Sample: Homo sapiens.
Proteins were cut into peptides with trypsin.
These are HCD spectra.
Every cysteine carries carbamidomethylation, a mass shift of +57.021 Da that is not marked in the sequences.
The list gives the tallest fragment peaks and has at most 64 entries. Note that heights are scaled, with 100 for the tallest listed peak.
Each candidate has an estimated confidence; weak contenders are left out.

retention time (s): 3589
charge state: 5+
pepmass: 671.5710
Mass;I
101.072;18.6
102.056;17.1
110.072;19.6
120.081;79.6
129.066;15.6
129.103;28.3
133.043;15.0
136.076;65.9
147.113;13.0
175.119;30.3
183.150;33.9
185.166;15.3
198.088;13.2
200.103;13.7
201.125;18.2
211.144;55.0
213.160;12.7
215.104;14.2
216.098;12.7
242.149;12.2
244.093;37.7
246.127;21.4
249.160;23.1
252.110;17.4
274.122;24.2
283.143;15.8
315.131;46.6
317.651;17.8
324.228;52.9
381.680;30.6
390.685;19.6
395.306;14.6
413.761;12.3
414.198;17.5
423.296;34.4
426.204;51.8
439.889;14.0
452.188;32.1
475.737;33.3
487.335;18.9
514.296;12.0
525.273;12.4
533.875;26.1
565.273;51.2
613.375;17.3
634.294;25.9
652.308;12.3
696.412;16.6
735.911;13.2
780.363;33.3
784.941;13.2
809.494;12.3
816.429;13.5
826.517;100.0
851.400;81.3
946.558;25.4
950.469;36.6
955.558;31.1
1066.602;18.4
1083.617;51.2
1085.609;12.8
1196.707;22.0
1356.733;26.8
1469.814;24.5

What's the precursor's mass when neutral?
3352.819 Da, which is the difference m/z − 1.00728 multiplied by 5.

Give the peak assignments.
826.517 y7; 851.400 b8; 211.144 int(PL); 324.228 int(PLL); 426.204 b8++; 565.273 b5; 1083.617 y9; 315.131 int(NAE); 244.093 int(DAG); 950.469 b9; 423.296 int(VPLL); 183.150 int(PL-CO); 475.737 b9++; 780.363 b7; 452.188 b4; 955.558 y8; 381.680 b7-H2O++; 175.119 y1; 1356.733 y11; 634.294 b6-H2O; 946.558 y16++; 1469.814 y12; 274.122 int(LC); 1196.707 y10; 246.127 int(LC-CO); 110.072 imm. H; 390.685 b7++; 487.335 y4; 101.072 imm. Q; 201.125 int(LS); 317.651 b6-H2O++; 252.110 b2; 102.056 imm. E; 696.412 int(PLLVLC); 283.143 b5++; 129.066 int(AG); 185.166 int(LV-CO); 133.043 imm. C(cam); 215.104 int(VD); 200.103 int(QA); 198.088 int(SQ-H2O); 784.941 y13++; 213.160 int(LV); 216.098 int(SQ); 525.273 b10++; 809.494 y7-NH3; 652.308 b6; 413.761 y7++; 242.149 int(IQ)

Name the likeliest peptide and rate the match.
HNAELSQAVVDAGAVPLLVLCIQEPEIALKR [0.99]

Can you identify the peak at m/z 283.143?
m/z 283.143 is b5++: the first 5 residues (HNAEL), charge 2+.

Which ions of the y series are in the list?
y1, y4, y7, y8, y9, y10, y11, y12, y13 and y16.

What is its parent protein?
Sperm-associated antigen 6 (SPAG6, O75602), residues 155 to 185.